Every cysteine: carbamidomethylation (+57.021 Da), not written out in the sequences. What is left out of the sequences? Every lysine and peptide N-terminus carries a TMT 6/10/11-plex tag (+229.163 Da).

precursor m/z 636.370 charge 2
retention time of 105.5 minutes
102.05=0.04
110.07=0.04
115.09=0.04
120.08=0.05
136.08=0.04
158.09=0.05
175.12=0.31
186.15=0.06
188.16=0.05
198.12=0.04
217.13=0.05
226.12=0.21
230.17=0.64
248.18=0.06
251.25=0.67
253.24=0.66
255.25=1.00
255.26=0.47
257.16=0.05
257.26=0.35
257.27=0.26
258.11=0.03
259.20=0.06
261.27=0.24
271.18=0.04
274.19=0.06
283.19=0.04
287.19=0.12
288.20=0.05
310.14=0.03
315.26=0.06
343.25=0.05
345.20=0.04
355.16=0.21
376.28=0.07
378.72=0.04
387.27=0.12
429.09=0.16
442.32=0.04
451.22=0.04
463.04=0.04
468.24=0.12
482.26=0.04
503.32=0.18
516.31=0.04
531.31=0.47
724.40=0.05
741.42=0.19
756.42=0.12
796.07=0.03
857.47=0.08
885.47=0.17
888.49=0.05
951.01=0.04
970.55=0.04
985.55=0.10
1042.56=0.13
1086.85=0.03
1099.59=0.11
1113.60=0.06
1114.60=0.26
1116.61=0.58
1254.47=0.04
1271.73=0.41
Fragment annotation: 175.12: y1 | 274.19: y2 | 387.27: y3 | 516.31: y4 | 741.42: y6 | 888.49: y7 | 985.55: y8 | 287.19: b1 | 531.31: b3 | 756.42: b5 | 885.47: b6 | 158.09: y1-NH3 | 257.16: y2-NH3 | 724.40: y6-NH3 | 259.20: a1 | 503.32: a3 | 857.47: a6 | 1271.73: p | 355.16: PQE internal | 468.24: PQEL internal | 102.05: imm(E) | 120.08: imm(F) | 230.17: intact tag
Top hit: GPFPQELVR
Reliability: confident, 99%
Other possibilities: n/a
Mods: only the fixed ones; Molecular formula: C56[13C]4H95N14[15N]O15; Bond coverage: 7 of 8; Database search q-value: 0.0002; From protein: Cadherin 2 (A0A3Q2DI73); Observed mass: 1270.725 Da; Order not fixed by the main ion series: P4-Q5

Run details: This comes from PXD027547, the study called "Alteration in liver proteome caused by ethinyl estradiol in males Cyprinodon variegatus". The sample was obtained from Cyprinodon variegatus. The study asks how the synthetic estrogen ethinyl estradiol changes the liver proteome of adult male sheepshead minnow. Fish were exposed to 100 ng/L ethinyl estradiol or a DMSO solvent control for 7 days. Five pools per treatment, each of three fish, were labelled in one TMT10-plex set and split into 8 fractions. The sample: run type: fraction series; material: liver; sex: male; TMT mix: 5 ethinyl estradiol 100 ng/L pools and 5 solvent control (DMSO) pools; time: 7 days exposure. Protease used: trypsin. Acquisition instrument: LTQ Orbitrap Elite.